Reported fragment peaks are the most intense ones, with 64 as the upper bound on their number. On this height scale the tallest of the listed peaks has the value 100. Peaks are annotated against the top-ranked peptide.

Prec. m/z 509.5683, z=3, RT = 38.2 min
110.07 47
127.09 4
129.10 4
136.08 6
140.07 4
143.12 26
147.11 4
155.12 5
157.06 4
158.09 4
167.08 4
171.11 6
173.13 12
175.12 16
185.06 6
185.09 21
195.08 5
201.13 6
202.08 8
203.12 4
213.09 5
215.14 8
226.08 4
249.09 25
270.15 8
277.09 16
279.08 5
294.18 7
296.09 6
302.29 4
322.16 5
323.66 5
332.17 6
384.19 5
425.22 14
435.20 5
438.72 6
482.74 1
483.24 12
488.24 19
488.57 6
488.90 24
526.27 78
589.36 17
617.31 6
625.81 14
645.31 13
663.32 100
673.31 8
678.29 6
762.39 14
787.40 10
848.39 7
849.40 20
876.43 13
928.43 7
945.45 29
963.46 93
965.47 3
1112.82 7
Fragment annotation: 175.12: y1 | 425.22: y3 | 526.27: y4 | 663.32: y5 | 332.17: y5++ | 762.39: y6 | 876.43: y7 | 438.72: y7++ | 963.46: y8 | 625.81: y11++ | 277.09: b2 | 158.09: y1-NH3 | 645.31: y5-H2O | 945.45: y8-H2O | 617.31: y11-NH3++ | 213.09: b2-CH4SO | 249.09: a2 | 488.24: precursor-CH4SO+++ | 173.13: internal SL-CO | 201.13: internal SL | 202.08: internal SN | 110.07: immonium H | 136.08: immonium Y
Interpretation: M[Oxidation]ESSLSNVHTSYR
Match confidence: 0.99
Next best: none
Chemical formula: C62H99N19O24S
Calculated mass: 1525.6831 Da
Backbone bonds with an ion: 8 of 12
Stretches of unproven order: M1-E2, S3-L5, S11-Y12

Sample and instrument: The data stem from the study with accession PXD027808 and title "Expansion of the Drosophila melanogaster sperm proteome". Taxon: Drosophila melanogaster. The protease used was trypsin. Spectra from Q Exactive.